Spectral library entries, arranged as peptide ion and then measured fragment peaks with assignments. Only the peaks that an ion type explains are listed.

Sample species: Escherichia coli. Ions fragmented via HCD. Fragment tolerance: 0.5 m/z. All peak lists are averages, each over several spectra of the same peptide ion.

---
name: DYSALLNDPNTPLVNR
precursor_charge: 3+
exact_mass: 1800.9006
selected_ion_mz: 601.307
moz: [136.10, 175.00, 251.09, 261.12, 272.14, 279.04, 299.69, 348.11, 388.20, 447.02, 598.32, 699.41, 813.43, 892.53, 910.54]
ab: [26, 27, 80, 13, 25, 21, 47, 21, 25, 39, 100, 13, 16, 21, 42]
assignment: ["immonium Y", "y1", "a2", "b2-H2O", "y2-NH3", "b2", "y5^2", "b3-H2O", "y3", "b8^2", "y5", "y6", "y7", "b8 or y8-H2O", "y8"]
Reliability: near certain

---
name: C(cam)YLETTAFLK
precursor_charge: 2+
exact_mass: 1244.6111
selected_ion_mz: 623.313
moz: [260.22, 296.21, 324.18, 407.35, 437.24, 461.31, 462.35, 478.38, 579.39, 614.41, 663.43, 680.41, 681.50, 791.47, 809.50, 810.50, 922.53, 923.52, 1085.62]
ab: [10, 100, 33, 13, 12, 13, 5, 8, 8, 8, 5, 23, 7, 8, 31, 12, 52, 22, 7]
assignment: ["y2", "a2", "b2", "y3", "b3", "y4-NH3", "y4-NH3 13C", "y4", "y5", "precursor-H2O^2", "y6-NH3", "y6", "y6 13C", "y7-H2O", "y7", "y7 13C", "y8", "y8 13C", "y9"]
Reliability: near certain